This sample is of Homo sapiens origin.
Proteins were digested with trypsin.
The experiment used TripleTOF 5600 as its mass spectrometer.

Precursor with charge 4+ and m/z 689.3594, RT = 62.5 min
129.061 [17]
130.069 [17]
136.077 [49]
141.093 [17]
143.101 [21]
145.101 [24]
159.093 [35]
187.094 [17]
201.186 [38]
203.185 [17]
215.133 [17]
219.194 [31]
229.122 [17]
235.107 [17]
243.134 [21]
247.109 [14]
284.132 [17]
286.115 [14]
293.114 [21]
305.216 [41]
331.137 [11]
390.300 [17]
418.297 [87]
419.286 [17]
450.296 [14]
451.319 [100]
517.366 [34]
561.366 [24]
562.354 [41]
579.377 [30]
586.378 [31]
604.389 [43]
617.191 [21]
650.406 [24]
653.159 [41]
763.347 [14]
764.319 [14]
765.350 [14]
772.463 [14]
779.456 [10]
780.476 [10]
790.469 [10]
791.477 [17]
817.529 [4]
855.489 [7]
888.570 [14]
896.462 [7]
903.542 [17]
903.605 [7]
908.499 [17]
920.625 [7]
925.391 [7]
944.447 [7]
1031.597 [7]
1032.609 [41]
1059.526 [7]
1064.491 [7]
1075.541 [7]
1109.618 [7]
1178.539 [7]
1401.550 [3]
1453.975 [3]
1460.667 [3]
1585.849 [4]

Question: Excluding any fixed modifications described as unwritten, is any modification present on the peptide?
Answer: Yes. The peptide carries the following: an iTRAQ 8-plex tag on the N-terminus and an iTRAQ 8-plex tag on K18.

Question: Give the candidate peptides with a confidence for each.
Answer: [+304.2054]-IVSWLEYESSFSNEEAQK[+304.2054]
Est. probability: 0.99

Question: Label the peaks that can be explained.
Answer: 136.077 Imm-Y; 159.093 Imm-W; 235.107 int. SF; 243.134 int. LE; 293.114 int. EY; 390.300 a1; 418.297 b1; 451.319 y1; 517.366 b2; 561.366 y2-H2O; 562.354 y2-NH3; 579.377 y2; 772.463 b4-H2O; 779.456 y4; 790.469 b4; 908.499 y5; 1032.609 b6

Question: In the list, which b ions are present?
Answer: b1, b2, b4 and b6.

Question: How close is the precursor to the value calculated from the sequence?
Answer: Error in ppm: +2.7 (calculated m/z 689.3575).